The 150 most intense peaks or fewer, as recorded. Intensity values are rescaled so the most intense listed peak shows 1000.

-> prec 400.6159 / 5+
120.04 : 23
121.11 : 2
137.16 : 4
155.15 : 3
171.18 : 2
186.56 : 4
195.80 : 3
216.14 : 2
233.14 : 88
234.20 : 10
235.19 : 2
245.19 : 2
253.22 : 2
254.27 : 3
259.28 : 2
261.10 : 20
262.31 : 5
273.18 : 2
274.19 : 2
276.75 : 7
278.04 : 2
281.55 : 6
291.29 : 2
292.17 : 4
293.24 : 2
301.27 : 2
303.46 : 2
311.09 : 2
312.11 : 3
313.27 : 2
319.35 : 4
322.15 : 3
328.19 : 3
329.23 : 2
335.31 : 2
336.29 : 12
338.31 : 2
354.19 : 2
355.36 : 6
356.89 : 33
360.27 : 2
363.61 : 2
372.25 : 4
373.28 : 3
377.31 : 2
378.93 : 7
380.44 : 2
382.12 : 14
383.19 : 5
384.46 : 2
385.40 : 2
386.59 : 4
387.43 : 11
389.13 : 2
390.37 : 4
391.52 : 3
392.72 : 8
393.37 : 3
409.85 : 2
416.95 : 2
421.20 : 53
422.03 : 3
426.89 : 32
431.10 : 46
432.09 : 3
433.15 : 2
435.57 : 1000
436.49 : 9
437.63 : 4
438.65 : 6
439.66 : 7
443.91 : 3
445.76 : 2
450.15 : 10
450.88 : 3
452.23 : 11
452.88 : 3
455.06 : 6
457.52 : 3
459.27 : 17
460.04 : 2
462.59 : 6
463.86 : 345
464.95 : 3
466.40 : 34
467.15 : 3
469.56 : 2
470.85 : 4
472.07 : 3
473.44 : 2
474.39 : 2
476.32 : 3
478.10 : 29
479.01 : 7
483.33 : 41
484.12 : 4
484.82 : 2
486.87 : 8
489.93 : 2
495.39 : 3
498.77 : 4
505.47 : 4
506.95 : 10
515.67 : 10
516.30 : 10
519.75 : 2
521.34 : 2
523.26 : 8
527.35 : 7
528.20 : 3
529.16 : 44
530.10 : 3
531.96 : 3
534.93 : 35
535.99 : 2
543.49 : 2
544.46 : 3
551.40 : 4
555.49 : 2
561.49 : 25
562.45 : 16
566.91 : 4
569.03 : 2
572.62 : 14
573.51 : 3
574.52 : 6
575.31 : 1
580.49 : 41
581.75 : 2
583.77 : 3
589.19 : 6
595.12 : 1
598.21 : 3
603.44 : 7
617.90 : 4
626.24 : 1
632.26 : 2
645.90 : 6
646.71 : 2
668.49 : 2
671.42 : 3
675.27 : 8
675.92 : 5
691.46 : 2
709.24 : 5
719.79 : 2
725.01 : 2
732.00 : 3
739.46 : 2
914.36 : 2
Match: FIGPHLEHLDMFGDK(+8.01)VK(+8.01)
Conf.: 0.99
Formula: C80[13C]12H139N19[15N]4O24S
Monoisotopic mass: 1998.0368 Da
Share of listed intensity explained: 15%
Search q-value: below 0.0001
Organism: Staphylococcus aureus
Measured neutral mass: 1998.043 Da
Peaks accounted for: 233.14: a2; 356.89: y9³⁺; 431.10: b11³⁺; 466.40: b8²⁺; 478.10: y8²⁺; 483.33: y12³⁺; 529.16: y13³⁺; 534.93: y9²⁺; 561.49: y14³⁺

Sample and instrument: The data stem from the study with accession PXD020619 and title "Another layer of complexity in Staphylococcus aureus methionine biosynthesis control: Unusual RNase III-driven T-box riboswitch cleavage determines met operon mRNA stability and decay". The biological material was derived from Staphylococcus aureus subsp. aureus str. Newman. The digest was prepared with trypsin. Peptides were fragmented with CID. Fragments were measured at unit resolution, so match them within 0.5 m/z.